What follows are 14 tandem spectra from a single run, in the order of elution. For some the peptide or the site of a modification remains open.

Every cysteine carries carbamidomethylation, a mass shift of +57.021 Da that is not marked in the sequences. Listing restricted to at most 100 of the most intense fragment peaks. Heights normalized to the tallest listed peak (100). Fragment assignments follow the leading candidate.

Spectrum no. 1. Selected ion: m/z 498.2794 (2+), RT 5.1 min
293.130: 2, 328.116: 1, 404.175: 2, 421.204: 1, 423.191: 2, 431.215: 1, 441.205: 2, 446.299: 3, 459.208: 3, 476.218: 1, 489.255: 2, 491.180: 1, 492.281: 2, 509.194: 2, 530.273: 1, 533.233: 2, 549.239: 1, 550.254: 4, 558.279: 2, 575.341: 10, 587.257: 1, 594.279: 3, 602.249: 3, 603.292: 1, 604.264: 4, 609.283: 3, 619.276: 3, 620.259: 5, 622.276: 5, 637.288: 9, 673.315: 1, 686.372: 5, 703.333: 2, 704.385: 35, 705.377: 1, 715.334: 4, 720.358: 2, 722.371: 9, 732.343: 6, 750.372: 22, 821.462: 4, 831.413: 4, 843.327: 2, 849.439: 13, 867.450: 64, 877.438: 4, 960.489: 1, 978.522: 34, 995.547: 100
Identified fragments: y4 = 446.299, y5 +E = 575.341, y6 +E = 704.385, y7 +Y = 867.450, b4 = 550.254, b5 +S = 637.288, b6 +L = 750.372, b7 +V = 849.439, y6-18 = 686.372, b5-18 = 619.276, b5-17 = 620.259, a6 = 722.371, prec = 995.547, internal EESL = 459.208, internal YEES = 509.194
Likeliest peptide: KYEESLVK [secure, 99%]
Elemental formula: C45H74N10O15; Monoisotopic mass: 994.5335 Da; Precursor error: +10.8 ppm; Measured neutral mass: 994.544 Da

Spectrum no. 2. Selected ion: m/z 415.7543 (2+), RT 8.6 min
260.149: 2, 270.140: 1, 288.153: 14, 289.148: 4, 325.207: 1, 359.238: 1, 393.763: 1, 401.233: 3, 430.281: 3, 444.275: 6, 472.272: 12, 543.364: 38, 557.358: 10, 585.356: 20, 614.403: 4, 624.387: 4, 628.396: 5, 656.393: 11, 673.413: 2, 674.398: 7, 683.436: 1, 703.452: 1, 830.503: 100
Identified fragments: y3 +LAR = 359.238, y4 +A = 430.281, y5 +I = 543.364, b2 +MR = 288.153, b3 +I = 401.233, b4 +A = 472.272, b5 +L = 585.356, b6 +A = 656.393, b2-18 = 270.140, a4 = 444.275, a5 = 557.358, a6 = 628.396, prec = 830.503
Likeliest peptide: MRIALAR [probable, 90%]
Elemental formula: C35H67N13O8S; Monoisotopic mass: 829.4956 Da; Precursor error: -1.9 ppm; Measured neutral mass: 829.494 Da

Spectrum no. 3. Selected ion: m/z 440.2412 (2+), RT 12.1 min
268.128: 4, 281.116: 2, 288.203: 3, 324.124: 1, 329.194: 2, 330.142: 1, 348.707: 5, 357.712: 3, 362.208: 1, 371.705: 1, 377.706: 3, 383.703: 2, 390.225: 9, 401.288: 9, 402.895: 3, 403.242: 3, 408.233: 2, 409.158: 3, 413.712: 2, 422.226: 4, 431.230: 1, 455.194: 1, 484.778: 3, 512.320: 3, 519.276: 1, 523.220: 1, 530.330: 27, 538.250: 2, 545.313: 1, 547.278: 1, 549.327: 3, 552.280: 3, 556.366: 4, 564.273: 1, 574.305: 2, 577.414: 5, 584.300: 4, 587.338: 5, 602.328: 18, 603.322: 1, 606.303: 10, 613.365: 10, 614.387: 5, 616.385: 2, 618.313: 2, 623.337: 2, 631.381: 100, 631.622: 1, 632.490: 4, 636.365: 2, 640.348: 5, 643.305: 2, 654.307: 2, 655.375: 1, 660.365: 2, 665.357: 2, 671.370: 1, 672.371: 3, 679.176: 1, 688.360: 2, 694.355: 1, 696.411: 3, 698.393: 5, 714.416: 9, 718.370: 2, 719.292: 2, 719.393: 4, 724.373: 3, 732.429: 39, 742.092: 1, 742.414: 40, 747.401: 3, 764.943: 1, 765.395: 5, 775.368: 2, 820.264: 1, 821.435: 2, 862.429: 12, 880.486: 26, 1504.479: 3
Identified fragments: y2 +LR = 288.203, y3 +L = 401.288, y4 +E = 530.330, y5 +T = 631.381, y6 +T = 732.429, y4-18 = 512.320, y5-18 = 613.365, y6-18 = 714.416, y6-18(2+) = 357.712, prec-64(2+) = 408.233, prec-18(2+) = 431.230
Likeliest peptide: M[Oxidation]TTELLR [favoured, 75%]
Measured neutral mass: 878.468 Da

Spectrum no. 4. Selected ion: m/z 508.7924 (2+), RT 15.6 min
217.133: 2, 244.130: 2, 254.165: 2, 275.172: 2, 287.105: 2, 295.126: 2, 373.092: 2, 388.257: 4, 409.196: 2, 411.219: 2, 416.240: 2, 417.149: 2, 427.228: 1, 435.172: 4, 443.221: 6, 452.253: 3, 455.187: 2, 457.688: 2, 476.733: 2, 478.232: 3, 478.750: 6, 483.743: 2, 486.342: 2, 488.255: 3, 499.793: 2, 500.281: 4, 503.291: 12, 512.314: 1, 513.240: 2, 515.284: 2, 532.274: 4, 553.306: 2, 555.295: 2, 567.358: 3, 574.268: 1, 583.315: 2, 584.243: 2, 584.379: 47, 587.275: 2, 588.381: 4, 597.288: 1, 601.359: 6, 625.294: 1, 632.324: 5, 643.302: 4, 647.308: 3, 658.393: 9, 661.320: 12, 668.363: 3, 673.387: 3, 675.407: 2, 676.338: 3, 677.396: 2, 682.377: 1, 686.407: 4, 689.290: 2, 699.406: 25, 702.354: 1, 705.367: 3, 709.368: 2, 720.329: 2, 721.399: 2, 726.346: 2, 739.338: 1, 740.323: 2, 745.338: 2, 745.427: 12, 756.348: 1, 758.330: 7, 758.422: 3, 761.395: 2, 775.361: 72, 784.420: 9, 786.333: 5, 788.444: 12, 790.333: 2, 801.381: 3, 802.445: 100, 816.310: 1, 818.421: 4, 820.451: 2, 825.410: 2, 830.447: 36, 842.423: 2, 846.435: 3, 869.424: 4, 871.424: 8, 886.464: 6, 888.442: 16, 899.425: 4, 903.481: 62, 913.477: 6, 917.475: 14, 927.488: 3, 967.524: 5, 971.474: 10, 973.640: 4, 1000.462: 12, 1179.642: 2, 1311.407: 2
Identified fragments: y4 = 486.342, y5 +D = 601.359, y6 +G = 658.393, y7 +S = 745.427, y8 +G = 802.445, y9 +T = 903.481, y9(2+) = 452.253, y8-18 = 784.420, y9-17 = 886.464, b6-18 = 513.240, prec-18(2+) = 499.793, prec-17(2+) = 500.281
Likeliest peptide: LTGSGDVLVR [probable, 85%]
Elemental formula: C43H77N13O15; Monoisotopic mass: 1015.5662 Da; Precursor error: +4.0 ppm; Measured neutral mass: 1015.570 Da

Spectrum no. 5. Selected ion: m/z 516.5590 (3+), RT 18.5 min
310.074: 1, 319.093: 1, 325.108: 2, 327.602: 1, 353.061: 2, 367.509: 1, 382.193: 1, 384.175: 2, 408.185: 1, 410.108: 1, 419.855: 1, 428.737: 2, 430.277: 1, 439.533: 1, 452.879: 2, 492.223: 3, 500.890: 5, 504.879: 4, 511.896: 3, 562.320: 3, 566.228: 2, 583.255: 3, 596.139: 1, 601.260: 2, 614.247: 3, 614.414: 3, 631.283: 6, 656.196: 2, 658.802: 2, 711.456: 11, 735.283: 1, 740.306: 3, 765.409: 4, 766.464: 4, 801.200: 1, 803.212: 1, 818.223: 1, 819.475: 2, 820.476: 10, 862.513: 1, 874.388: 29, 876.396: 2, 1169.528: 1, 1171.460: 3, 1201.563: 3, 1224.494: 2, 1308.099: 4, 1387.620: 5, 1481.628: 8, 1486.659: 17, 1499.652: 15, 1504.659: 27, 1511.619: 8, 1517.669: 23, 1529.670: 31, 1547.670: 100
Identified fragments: none
Likeliest peptide: none found
Measured neutral mass: 1546.655 Da

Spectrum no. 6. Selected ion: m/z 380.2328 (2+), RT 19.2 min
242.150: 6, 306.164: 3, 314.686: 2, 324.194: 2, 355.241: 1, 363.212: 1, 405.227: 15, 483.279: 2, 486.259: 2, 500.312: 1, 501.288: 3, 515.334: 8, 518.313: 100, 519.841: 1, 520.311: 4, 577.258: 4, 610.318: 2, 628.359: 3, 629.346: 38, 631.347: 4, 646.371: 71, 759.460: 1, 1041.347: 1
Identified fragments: none
Likeliest peptide: no peptide assigned
Measured neutral mass: 758.451 Da

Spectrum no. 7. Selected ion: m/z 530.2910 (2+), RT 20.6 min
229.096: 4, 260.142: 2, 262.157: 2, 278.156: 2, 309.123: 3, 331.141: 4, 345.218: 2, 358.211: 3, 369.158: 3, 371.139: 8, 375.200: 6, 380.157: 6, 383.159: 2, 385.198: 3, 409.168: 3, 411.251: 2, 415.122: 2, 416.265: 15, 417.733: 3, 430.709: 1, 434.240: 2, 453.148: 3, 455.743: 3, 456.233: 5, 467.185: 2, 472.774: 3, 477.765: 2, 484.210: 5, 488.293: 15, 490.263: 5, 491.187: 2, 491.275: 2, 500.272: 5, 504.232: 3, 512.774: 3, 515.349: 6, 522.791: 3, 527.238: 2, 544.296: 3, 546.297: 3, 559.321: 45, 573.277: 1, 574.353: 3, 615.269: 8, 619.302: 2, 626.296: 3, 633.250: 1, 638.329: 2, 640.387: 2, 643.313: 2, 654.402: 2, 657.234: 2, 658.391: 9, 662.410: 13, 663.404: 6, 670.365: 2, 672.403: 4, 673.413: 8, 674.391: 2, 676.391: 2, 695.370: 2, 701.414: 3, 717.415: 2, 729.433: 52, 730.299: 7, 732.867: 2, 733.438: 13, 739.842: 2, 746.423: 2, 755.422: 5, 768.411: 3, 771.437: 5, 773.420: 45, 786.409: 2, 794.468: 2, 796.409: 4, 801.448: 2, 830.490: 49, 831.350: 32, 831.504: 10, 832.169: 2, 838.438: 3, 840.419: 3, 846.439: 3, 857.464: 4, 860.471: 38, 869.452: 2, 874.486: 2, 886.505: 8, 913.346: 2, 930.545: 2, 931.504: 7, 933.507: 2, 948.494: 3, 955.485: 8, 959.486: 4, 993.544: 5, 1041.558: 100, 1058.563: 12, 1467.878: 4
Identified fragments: y3 +EAR = 375.200, y5 +AL = 559.321, y6 +I = 672.403, y7 +G = 729.433, y8 +M = 860.471, y9 +A = 931.504, b3 +QAM = 331.141, y6-18 = 654.402, b4-17 = 371.139, b8-18 = 796.409
Likeliest peptide: QAMGIALEAR [favoured, 80%]
Measured neutral mass: 1058.567 Da

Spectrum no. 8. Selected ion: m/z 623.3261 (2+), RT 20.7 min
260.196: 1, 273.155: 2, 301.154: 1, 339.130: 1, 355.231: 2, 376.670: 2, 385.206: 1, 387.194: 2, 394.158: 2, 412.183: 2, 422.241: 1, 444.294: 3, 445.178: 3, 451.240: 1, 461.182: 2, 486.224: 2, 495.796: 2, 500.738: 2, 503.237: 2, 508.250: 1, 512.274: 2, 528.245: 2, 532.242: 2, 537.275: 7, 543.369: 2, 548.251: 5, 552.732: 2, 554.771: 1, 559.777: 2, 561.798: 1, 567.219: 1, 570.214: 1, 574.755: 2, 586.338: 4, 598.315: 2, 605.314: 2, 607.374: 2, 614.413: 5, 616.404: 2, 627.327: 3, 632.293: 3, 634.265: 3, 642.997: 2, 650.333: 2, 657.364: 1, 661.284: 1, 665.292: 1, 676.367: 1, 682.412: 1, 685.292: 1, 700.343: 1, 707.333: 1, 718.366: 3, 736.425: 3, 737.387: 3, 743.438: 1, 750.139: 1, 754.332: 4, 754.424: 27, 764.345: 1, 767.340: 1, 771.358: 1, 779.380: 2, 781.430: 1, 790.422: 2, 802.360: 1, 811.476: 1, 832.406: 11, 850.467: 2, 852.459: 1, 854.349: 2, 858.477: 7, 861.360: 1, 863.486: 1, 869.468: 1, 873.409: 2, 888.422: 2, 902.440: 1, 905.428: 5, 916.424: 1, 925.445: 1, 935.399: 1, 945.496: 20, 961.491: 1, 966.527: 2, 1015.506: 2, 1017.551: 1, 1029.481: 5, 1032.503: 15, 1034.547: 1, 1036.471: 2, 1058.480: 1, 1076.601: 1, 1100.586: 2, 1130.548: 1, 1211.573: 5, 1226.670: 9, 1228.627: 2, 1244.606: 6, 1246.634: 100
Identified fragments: y4 = 444.294, y5 +V = 543.369, y7 +EA = 743.438, y8 +D = 858.477, y9 +S = 945.496, b4 = 301.154, b9 = 802.360, b8-18 = 685.292, a4 = 273.155
Likeliest peptide: GSGVSDEAVLGVR [uncertain, 55%]
Measured neutral mass: 1244.638 Da

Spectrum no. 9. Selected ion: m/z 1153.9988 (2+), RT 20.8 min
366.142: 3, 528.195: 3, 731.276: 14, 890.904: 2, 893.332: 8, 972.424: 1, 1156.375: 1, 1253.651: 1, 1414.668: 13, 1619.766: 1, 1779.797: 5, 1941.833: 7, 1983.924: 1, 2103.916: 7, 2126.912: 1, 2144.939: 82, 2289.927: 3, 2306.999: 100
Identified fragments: none
Likeliest peptide: unassigned
Measured neutral mass: 2305.983 Da

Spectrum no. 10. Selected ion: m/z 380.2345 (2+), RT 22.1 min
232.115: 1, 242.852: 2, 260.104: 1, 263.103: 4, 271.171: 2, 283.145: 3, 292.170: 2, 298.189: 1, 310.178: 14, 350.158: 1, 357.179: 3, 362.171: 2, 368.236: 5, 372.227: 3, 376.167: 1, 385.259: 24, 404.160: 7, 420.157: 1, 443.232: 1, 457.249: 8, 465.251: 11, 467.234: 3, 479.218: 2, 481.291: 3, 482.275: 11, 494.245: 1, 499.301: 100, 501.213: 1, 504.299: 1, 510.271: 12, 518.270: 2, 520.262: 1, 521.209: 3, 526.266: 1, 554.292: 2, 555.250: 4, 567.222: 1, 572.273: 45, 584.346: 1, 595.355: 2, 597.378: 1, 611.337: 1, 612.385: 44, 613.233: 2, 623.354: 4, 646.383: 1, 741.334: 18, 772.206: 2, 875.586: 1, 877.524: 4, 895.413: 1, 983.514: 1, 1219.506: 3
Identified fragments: none
Likeliest peptide: no confident match
Measured neutral mass: 758.454 Da

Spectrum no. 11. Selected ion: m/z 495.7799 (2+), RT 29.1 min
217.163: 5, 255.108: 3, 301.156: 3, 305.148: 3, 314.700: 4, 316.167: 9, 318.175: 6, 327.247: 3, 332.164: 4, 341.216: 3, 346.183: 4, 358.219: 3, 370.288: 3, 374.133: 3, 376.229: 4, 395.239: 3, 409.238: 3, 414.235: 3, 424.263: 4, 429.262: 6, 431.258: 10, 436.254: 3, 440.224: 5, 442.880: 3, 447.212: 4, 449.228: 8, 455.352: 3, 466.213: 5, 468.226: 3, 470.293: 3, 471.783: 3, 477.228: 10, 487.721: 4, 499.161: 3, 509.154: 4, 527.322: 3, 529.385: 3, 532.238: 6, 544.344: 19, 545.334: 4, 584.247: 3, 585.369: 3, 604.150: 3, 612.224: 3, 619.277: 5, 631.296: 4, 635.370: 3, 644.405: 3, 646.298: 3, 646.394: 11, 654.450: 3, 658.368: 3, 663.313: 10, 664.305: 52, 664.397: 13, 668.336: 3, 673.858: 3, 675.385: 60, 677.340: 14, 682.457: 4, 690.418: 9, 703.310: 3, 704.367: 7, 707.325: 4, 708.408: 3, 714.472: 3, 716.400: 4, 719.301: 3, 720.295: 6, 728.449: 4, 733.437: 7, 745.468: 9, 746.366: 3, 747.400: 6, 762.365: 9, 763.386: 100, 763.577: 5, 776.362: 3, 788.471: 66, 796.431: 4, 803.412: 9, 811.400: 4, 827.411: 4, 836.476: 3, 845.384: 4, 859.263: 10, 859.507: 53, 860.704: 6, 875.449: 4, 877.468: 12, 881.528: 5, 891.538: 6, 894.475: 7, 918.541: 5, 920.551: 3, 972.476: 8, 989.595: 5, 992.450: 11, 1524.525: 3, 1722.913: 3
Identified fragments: none
Likeliest peptide: no confident match
Measured neutral mass: 989.545 Da

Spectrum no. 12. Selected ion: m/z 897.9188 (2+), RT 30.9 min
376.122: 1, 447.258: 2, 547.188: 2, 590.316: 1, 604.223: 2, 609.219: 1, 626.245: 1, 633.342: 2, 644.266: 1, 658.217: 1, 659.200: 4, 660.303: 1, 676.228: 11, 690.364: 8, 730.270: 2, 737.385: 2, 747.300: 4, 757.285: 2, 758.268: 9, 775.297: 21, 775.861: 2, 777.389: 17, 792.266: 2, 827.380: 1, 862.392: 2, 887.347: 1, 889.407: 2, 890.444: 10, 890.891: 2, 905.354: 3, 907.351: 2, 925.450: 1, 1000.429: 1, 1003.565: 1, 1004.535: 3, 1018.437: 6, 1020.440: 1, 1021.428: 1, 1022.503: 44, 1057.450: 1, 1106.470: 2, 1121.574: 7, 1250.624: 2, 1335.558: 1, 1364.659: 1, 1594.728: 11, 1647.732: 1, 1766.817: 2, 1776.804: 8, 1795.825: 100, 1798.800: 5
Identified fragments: none
Likeliest peptide: unknown
Measured neutral mass: 1793.823 Da

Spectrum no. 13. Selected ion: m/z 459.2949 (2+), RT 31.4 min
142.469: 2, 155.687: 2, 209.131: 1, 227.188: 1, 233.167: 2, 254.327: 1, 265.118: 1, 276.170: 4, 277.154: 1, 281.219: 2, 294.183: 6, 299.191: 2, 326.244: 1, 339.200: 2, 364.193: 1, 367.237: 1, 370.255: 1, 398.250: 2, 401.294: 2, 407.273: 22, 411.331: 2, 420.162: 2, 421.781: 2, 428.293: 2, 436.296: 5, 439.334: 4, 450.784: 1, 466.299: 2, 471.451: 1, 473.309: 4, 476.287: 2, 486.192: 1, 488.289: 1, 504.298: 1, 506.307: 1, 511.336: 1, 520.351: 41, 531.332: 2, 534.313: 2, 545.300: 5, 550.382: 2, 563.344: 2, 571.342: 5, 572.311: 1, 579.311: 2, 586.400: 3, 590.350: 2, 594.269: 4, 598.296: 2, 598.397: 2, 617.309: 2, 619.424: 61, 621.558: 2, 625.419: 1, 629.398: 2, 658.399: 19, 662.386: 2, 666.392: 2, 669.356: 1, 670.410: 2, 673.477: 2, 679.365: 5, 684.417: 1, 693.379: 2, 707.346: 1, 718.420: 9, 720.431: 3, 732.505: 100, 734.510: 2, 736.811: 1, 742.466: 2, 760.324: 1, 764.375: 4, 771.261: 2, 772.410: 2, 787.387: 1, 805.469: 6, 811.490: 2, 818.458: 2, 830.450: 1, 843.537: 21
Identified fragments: y2 +FK = 294.183, y3 +L = 407.273, y4 +I = 520.351, y5 +V = 619.424, y6 +L = 732.505, b4 = 398.250, b5 +I = 511.336, y2-18 = 276.170, y2-17 = 277.154, y7-17 = 843.537, prec-17(2+) = 450.784, internal LVI = 326.244, internal LVIL = 439.334
Likeliest peptide: GQLVILFK [probable, 90%]
Elemental formula: C45H76N10O10; Monoisotopic mass: 916.5746 Da; Precursor error: +0.7 ppm; Measured neutral mass: 916.575 Da

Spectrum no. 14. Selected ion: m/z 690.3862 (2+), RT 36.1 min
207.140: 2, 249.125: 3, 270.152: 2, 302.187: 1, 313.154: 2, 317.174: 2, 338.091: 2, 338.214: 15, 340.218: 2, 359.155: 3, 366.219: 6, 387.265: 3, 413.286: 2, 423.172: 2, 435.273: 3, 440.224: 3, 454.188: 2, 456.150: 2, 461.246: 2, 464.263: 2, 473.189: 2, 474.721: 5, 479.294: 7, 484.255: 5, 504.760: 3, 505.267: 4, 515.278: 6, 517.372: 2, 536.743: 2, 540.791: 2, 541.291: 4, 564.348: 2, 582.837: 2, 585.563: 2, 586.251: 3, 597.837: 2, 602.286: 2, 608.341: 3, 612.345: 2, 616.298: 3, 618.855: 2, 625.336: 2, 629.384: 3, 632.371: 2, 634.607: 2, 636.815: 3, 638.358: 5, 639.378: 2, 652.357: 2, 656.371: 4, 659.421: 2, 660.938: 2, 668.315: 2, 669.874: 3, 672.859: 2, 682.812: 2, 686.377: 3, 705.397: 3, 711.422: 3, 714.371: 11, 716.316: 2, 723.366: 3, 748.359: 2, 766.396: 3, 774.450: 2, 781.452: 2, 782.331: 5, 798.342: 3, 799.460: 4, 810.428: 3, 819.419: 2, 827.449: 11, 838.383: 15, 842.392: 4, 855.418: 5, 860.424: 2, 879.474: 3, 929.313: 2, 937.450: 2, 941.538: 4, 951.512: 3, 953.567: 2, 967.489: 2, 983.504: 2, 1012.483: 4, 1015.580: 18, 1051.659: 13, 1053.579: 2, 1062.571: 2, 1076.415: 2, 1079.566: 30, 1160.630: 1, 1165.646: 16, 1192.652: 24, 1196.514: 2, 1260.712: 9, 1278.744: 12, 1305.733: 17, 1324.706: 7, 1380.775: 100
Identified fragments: none
Likeliest peptide: unassigned
Measured neutral mass: 1378.758 Da

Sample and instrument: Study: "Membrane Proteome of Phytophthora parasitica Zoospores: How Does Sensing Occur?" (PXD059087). The sample originates from Phytophthora nicotianae. The study asks which membrane proteins of Phytophthora parasitica zoospores could mediate environmental sensing, and whether they are polarized between flagella and cell body. Flagella and cell bodies were separated by vortexing, enriched for membrane proteins, gel-fractionated into bands and analysed by label-free LC-MS/MS in four biological replicates per fraction. Experimental condition: material: zoospore flagella membrane fraction; time: zoospore stage; medium: V8 liquid medium, then 2% water agar for 7 days, zoospores released in water; extract: membrane-enriched (Mem-PER), SDS-PAGE gel band in-gel tryptic digest. Enzyme: trypsin. Source instrument: timsTOF Pro.